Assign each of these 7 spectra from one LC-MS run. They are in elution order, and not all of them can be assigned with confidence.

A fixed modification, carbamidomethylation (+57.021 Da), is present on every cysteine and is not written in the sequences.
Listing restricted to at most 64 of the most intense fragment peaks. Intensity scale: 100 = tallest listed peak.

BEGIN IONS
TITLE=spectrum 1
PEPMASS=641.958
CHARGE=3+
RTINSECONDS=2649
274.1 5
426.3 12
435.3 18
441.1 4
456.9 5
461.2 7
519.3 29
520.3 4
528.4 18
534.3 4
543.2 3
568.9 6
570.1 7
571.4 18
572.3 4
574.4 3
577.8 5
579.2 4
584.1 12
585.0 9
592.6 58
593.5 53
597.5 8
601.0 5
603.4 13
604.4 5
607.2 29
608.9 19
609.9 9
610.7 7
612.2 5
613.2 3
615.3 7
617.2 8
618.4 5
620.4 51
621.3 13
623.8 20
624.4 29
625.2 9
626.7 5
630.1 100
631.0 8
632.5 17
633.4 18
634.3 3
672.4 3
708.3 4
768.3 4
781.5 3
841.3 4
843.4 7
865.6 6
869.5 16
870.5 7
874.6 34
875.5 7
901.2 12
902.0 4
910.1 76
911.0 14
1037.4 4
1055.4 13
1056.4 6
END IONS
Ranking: {"KPASVSPTTPTS[Phospho]PTEGEAS": "probable, 85%", "KPASVSPTTPTSPT[Phospho]EGEAS": "outside chance, 5%", "KPASVSPTTPT[Phospho]SPTEGEAS": "outside chance, 5%"}
The doubt is over which residue is modified.
Peak annotations, assuming the first: 426.3 -> b9-H2O²⁺; 435.3 -> b9²⁺; 534.3 -> b11²⁺; 568.9 -> b12-H3PO4²⁺; 608.9 -> b12-H2O²⁺; 768.3 -> b8; 781.5 -> b15²⁺; 869.5 -> b9; 870.5 -> b9+i; 874.6 -> b17²⁺; 901.2 -> b18-H2O²⁺; 910.1 -> b18²⁺; 1055.4 -> y10; 1056.4 -> y10+i

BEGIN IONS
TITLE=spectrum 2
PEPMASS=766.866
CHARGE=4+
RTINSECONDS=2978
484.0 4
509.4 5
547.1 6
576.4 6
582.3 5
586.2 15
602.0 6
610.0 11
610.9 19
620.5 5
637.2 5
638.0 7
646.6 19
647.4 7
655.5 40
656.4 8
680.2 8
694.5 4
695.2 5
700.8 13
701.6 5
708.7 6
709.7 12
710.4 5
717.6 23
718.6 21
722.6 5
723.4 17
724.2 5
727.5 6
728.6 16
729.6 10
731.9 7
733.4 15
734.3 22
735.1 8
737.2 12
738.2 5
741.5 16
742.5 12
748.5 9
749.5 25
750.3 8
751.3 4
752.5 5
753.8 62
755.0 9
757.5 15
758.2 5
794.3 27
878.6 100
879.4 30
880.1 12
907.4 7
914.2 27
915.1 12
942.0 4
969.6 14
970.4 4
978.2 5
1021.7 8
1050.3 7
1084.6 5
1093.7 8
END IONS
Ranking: {"EHANIDAQSGSQAPNPSTTISPGKS[Phospho]PPPAK": "outside chance, 30%", "EHANIDAQSGSQAPNPSTTIS[Phospho]PGKSPPPAK": "outside chance, 25%", "EHANIDAQSGSQAPNPS[Phospho]TTISPGKSPPPAK": "outside chance, 10%", "EHANIDAQSGS[Phospho]QAPNPSTTISPGKSPPPAK": "outside chance, 10%"}
The doubt is over which residue is modified.
Peak annotations, assuming the first: 509.4 -> y5; 586.2 -> y17³⁺; 655.5 -> b13²⁺; 680.2 -> b6; 733.4 -> b7-H2O; 734.3 -> b7-NH3; 878.6 -> y17²⁺; 914.2 -> y18²⁺; 978.2 -> y19²⁺; 1021.7 -> y20²⁺; 1050.3 -> y21²⁺; 1093.7 -> y22²⁺ or b22-H2O²⁺

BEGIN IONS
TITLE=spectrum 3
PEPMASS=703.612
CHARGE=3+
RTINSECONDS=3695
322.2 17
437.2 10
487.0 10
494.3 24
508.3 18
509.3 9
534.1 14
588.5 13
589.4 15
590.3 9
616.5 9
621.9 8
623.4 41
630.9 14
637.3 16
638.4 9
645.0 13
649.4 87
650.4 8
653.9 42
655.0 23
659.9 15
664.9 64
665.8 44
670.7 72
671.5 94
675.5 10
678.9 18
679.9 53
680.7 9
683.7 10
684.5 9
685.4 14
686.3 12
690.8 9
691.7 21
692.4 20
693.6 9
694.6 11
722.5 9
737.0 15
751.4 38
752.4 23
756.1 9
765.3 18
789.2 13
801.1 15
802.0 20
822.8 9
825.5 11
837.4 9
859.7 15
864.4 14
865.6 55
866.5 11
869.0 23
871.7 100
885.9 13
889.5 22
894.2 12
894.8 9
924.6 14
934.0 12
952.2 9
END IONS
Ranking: {"DGAESSRDS[Phospho]MEINEADFR": "favoured, 65%", "DGAESS[Phospho]RDSMEINEADFR": "outside chance, 20%", "DGAES[Phospho]SRDSMEINEADFR": "outside chance, 15%"}
The doubt is over which residue is modified.
Peak annotations, assuming the first: 322.2 -> y2; 437.2 -> y3; 508.3 -> y4; 623.4 -> b11²⁺; 630.9 -> b12-H3PO4²⁺; 637.3 -> y5; 679.9 -> b12²⁺; 737.0 -> b13²⁺; 751.4 -> y6; 825.5 -> y13²⁺; 864.4 -> y7; 869.0 -> y14²⁺

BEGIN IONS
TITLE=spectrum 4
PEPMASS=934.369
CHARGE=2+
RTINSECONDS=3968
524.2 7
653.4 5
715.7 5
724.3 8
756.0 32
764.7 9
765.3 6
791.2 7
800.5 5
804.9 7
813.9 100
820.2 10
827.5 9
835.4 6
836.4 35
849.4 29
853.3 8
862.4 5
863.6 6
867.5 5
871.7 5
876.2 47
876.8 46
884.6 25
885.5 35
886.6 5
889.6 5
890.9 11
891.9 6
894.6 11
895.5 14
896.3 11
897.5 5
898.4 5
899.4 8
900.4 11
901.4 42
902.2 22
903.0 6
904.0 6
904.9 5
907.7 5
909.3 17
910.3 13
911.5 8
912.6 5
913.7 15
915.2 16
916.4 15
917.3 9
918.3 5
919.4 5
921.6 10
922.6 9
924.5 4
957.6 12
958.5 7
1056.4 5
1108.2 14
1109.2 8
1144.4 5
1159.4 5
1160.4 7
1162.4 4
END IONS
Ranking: {"VAAPSS[Phospho]S[Phospho]PSAEAEYWR": "uncertain, 50%", "VAAPS[Phospho]SS[Phospho]PSAEAEYWR": "outside chance, 25%", "VAAPS[Phospho]S[Phospho]SPSAEAEYWR": "outside chance, 10%", "VAAPSSS[Phospho]PS[Phospho]AEAEYWR": "outside chance, 5%"}
The doubt is over which residue is modified.
Peak annotations, assuming the first: 524.2 -> y3; 653.4 -> y4; 724.3 -> y5; 813.9 -> y13²⁺; 835.4 -> y6-H2O; 849.4 -> y14²⁺; 853.3 -> y6; 885.5 -> parent-H3PO4²⁺; 924.5 -> y7; 1144.4 -> b11

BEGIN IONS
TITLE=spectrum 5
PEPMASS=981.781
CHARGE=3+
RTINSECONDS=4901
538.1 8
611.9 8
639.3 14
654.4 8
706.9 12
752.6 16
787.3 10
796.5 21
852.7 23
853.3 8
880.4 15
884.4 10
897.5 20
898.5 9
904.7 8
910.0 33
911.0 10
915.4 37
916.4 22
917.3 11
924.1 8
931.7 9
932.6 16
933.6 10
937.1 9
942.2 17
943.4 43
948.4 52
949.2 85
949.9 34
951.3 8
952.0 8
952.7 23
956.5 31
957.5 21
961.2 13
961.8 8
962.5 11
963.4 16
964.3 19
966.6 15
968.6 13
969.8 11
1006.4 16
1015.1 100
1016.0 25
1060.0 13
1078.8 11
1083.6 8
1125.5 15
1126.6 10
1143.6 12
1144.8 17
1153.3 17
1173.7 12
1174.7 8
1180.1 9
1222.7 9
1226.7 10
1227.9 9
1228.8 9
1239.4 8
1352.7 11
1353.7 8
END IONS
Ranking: {"TGLEQEEQPLNLSDS[Phospho]PSSAQLTSEFR": "favoured, 65%", "TGLEQEEQPLNLS[Phospho]DSPSSAQLTSEFR": "outside chance, 30%"}
The doubt is over which residue is modified.
Peak annotations, assuming the first: 538.1 -> y4; 611.9 -> y11²⁺; 639.3 -> y5; 787.3 -> b7; 796.5 -> y14²⁺; 880.4 -> y7; 904.7 -> b17-H3PO4²⁺; 910.0 -> y16²⁺ or b16²⁺; 915.4 -> b8; 916.4 -> b8+i; 949.2 -> parent-H3PO4³⁺; 951.3 -> y8; 966.6 -> y17²⁺; 1015.1 -> y18²⁺; 1078.8 -> y19²⁺; 1125.5 -> y10 or b10; 1143.6 -> y20²⁺; 1153.3 -> b21²⁺; 1222.7 -> y11; 1239.4 -> b11; 1352.7 -> b12; 1353.7 -> b12+i

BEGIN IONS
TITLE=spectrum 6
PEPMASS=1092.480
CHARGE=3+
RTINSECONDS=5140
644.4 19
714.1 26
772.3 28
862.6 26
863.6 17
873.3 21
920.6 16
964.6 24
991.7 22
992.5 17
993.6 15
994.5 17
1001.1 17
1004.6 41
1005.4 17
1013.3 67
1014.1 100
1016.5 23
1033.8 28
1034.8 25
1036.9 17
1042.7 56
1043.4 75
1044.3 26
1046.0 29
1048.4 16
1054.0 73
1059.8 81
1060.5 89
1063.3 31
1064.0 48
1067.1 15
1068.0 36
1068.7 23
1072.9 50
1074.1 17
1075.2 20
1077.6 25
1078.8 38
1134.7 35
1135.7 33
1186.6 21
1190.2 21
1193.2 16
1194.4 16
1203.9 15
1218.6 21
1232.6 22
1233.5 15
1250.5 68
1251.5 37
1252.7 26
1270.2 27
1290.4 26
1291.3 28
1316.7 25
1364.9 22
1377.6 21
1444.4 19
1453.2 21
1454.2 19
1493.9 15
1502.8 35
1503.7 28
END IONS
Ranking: {"SGAWFFGSGPQQPSQDGTLS[Phospho]DTATGAGSEVPR": "outside chance, 35%", "SGAWFFGSGPQQPS[Phospho]QDGTLSDTATGAGSEVPR": "outside chance, 25%", "SGAWFFGSGPQQPSQDGT[Phospho]LSDTATGAGSEVPR": "outside chance, 20%", "SGAWFFGSGPQQPSQDGTLSDT[Phospho]ATGAGSEVPR": "outside chance, 5%"}
The doubt is over which residue is modified.
Peak annotations, assuming the first: 644.4 -> y6; 772.3 -> y8; 873.3 -> y9; 964.6 -> y20-H3PO4²⁺ or y19²⁺; 994.5 -> b10; 1013.3 -> y20²⁺; 1059.8 -> parent-H3PO4³⁺; 1067.1 -> b21-H3PO4²⁺; 1077.6 -> y21²⁺; 1190.2 -> y23²⁺; 1193.2 -> b23-H2O²⁺; 1218.6 -> y24²⁺; 1250.5 -> b12; 1251.5 -> b12+i; 1252.7 -> b24²⁺; 1316.7 -> b26²⁺; 1453.2 -> b29²⁺; 1502.8 -> b30²⁺

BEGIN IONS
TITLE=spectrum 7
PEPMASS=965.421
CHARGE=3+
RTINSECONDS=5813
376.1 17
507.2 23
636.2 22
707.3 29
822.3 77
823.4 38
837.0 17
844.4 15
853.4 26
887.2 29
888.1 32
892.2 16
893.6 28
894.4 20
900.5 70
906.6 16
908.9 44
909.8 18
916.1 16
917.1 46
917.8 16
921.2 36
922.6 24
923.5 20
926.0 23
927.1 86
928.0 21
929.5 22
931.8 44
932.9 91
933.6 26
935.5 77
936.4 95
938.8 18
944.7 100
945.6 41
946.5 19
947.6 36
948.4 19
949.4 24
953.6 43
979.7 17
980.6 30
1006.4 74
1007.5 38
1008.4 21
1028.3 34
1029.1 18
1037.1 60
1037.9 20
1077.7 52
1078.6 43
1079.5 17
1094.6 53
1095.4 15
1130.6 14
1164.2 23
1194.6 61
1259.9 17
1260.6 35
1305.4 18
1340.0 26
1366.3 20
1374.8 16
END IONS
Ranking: {"SEPSS[Phospho]PDHGSSAIEQDLAALDAEMTQK": "uncertain, 50%", "SEPS[Phospho]SPDHGSSAIEQDLAALDAEMTQK": "outside chance, 15%", "S[Phospho]EPSSPDHGSSAIEQDLAALDAEMTQK": "outside chance, 15%", "SEPSSPDHGSS[Phospho]AIEQDLAALDAEMTQK": "outside chance, 10%"}
The doubt is over which residue is modified.
Peak annotations, assuming the first: 376.1 -> y3; 507.2 -> y4; 636.2 -> y5; 707.3 -> y6; 822.3 -> y7; 823.4 -> y7+i; 893.6 -> y25³⁺; 900.5 -> b17-H2O²⁺; 917.8 -> y17²⁺; 931.8 -> b19-H3PO4²⁺; 932.9 -> parent-H3PO4³⁺; 935.5 -> y8; 944.7 -> b18²⁺; 980.6 -> b19²⁺; 1006.4 -> y9; 1007.5 -> y9+i; 1037.1 -> b20²⁺; 1077.7 -> y10; 1078.6 -> y10+i; 1094.6 -> b21²⁺; 1164.2 -> y22²⁺; 1194.6 -> b23²⁺; 1259.9 -> b24²⁺; 1305.4 -> y12; 1340.0 -> y25²⁺; 1374.8 -> b26²⁺

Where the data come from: The sample was obtained from Mus musculus. Experimental condition: material: hippocampus; time: 9 months of age; extract: TiO2-enriched phosphopeptides. For digestion, trypsin was used. MS2 spectra: CID, acquired on LTQ Orbitrap Elite. Expect fragment mass errors of up to 0.5 m/z.